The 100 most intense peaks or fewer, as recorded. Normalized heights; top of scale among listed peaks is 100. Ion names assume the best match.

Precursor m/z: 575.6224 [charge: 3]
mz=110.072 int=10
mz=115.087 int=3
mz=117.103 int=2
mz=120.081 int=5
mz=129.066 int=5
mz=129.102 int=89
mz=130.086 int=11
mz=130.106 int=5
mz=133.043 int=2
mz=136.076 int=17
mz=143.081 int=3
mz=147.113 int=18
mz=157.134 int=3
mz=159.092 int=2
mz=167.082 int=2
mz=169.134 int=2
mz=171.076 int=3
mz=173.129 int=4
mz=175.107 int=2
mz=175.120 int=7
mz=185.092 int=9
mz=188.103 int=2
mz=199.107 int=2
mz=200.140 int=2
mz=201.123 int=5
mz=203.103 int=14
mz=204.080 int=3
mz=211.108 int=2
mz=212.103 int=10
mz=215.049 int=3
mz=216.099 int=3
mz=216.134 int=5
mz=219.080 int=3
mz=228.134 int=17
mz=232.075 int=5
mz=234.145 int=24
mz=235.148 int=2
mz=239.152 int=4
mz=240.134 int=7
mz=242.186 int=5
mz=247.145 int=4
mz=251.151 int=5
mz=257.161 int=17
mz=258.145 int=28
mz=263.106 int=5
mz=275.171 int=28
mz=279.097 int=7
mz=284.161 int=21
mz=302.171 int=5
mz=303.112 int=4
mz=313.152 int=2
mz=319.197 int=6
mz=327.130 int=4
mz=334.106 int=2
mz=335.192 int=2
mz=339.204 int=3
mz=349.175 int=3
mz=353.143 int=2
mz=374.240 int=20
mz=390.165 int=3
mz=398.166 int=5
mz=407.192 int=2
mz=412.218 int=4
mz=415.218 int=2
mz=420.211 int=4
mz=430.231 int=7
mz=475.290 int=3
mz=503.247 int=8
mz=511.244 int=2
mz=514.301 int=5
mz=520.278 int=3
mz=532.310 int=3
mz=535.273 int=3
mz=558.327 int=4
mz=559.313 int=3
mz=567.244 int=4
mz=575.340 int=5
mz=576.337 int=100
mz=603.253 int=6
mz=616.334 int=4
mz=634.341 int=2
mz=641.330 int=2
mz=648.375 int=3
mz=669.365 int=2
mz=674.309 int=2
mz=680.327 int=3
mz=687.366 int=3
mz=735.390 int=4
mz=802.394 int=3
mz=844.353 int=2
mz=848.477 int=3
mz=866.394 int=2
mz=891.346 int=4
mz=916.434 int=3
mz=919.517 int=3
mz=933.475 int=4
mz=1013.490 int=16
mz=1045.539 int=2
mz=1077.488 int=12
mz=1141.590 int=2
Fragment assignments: [(147.113, "y1"), (234.145, "y2"), (349.175, "y3"), (420.211, "y4"), (567.244, "y5"), (680.327, "y6"), (866.394, "y8"), (1077.488, "y10"), (407.192, "b3"), (520.278, "b4"), (648.375, "b5"), (1045.539, "b9"), (129.102, "y1-H2O"), (130.086, "y1-NH3"), (216.134, "y2-H2O"), (616.334, "y6-CH4SO"), (687.366, "y7-CH4SO"), (802.394, "y8-CH4SO"), (916.434, "y9-CH4SO"), (1013.490, "y10-CH4SO"), (390.165, "b3-NH3"), (503.247, "b4-NH3"), (1141.590, "b10-NH3"), (327.130, "internal-PND"), (334.106, "internal-M(ox)AD"), (398.166, "internal-PNDA"), (136.076, "imm Y"), (130.106, "y1-H2O M+1"), (235.148, "y2 M+1")]
ID: KYDLKPNDAIM(ox)ADSK
Certainty: confident
Chemical formula: C74H121N19O26S
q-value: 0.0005
Neutral mass: 1723.845 Da

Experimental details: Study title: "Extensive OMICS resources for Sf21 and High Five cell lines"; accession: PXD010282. The study covers Spodoptera frugiperda and Trichoplusia ni. Proteolysis: trypsin. Fragments with a clear isotope pattern were recalculated as singly charged ions.